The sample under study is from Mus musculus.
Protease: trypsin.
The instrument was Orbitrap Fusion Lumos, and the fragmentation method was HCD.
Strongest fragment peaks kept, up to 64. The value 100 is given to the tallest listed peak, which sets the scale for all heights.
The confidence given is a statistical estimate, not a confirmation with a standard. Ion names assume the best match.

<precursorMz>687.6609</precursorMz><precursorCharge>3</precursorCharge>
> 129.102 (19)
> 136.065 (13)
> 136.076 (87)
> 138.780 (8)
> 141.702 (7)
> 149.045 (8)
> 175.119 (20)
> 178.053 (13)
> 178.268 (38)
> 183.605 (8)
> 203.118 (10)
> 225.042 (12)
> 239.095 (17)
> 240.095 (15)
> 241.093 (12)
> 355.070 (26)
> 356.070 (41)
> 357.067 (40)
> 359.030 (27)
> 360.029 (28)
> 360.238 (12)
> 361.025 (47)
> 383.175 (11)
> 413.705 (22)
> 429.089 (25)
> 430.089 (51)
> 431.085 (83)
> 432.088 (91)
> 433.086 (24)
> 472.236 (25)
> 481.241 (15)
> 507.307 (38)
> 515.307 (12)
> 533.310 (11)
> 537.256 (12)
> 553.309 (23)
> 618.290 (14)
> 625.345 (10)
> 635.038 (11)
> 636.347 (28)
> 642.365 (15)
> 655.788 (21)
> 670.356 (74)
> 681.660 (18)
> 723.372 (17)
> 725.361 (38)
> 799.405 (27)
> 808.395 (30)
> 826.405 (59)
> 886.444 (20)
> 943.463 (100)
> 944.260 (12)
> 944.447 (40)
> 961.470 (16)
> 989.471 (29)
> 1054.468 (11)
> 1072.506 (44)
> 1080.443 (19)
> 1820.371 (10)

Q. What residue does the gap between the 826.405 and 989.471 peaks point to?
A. The residue mass of tyrosine (Y) is 163.063, which matches the gap of 163.066.

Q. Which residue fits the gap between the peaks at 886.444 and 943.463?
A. A residue mass of 57.021, that of glycine (G), matches the observed gap of 57.019.

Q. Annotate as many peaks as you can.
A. 136.076 is Y immonium, 175.119 is y1, 360.238 is y3, 413.705 is b8++, 472.236 is y8++, 507.307 is y4, 553.309 is b5, 618.290 is y10++, 636.347 is y5, 681.660 is prec-H2O+++, 725.361 is b7, 799.405 is y6, 808.395 is b8-H2O, 826.405 is b8, 886.444 is y7, 943.463 is y8, 961.470 is a9, 989.471 is b9, 1072.506 is y9

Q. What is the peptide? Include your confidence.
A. ARLPN(deam)GDTYEGSYEFGKR - 95%